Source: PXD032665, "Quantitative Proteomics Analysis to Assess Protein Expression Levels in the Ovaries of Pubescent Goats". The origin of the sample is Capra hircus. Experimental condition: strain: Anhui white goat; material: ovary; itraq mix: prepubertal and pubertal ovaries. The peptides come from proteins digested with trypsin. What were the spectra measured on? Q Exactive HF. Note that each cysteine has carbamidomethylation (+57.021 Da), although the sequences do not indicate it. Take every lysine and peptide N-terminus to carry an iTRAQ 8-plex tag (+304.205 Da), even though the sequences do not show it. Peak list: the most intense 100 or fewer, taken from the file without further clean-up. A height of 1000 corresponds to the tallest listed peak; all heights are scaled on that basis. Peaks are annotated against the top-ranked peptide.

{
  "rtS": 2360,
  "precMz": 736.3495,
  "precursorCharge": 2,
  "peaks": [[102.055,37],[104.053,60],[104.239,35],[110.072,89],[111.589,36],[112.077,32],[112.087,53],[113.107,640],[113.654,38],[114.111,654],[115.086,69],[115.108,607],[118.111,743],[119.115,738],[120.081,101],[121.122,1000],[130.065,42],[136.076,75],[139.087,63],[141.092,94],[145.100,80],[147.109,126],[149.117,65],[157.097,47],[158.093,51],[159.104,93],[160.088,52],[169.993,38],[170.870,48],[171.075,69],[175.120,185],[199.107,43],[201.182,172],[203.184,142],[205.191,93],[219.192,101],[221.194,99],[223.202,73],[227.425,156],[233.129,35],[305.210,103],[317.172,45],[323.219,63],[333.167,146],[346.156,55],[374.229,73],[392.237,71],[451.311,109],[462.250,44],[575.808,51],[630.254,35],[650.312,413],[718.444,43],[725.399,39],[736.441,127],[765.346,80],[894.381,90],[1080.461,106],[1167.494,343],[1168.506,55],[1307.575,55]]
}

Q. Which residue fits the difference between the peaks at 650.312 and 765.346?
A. The distance between the peaks is 115.034, which fits the residue mass of aspartate (D), 115.027.

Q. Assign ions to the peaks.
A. imm(E) 102.06, imm(M) 104.05, imm(R-NH3) 112.09, reporter 113.11, reporter 114.11, reporter 115.11, reporter 118.11, reporter 119.12, reporter 121.12, y1-NH3 158.09, y1 175.12, y3-NH3 346.16, y4 462.25, y6 650.31, y7 765.35, y8 894.38, y9 1080.46

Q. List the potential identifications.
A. SWEDGMVGMR
Assignment confidence: 99%